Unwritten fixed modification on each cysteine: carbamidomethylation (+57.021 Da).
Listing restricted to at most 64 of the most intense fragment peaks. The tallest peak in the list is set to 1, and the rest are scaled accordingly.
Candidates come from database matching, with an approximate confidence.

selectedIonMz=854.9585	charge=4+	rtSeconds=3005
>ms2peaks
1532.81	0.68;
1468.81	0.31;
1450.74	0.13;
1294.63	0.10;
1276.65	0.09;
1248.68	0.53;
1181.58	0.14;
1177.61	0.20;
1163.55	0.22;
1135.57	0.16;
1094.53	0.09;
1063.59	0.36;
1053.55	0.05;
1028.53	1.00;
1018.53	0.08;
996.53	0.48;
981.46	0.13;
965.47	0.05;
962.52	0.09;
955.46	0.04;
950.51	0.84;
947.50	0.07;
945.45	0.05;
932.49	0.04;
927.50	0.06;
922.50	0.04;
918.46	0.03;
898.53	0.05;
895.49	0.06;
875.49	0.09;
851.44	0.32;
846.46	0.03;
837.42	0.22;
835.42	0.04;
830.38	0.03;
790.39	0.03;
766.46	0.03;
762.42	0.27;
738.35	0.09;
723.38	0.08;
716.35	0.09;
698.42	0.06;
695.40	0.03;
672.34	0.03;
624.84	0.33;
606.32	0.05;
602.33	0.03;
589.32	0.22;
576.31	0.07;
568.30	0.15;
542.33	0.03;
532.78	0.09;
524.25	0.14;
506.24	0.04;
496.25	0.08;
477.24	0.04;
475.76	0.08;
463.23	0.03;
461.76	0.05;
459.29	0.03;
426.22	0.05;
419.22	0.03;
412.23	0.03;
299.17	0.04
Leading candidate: IPEHVFQVINALPTSTHPMTQLSIGVM[Oxidation]ALQK - 99%
Modifications: oxidation on M27
Formula: C153H250N40O44S2
Mass error: +1.5 ppm
Intensity explained: 72%
From protein: Citrate synthase (PPAR00522_LOCUS15355, A0A6U0X887)
Marked peaks: y4+ (459.29), y5+ (606.32), y7+ (762.42), y8+ (875.49), y9+ (962.52), y14+ (1532.81), y19++ (1028.53), b4+ (477.24), b5+ (576.31), b6+ (723.38), b7+ (851.44), b7++ (426.22), b8+ (950.51), b8++ (475.76), b9+ (1063.59), b10+ (1177.61), b10++ (589.32), b11+ (1248.68), b11++ (624.84), y5-CH4SO+ (542.33), y7-CH4SO+ (698.42), y9-CH4SO+ (898.53), y14-CH4SO+ (1468.81), y19-CH4SO++ (996.53), b8-H2O+ (932.49), internal INA (299.17), internal PEHV (463.23), internal PTSTH (524.25), internal PEHVFQ (738.35)

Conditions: The sample was prepared from Polytomella sp. SAG 198.80. Peptides were produced with trypsin as the protease. The spectra were recorded on Q Exactive HF.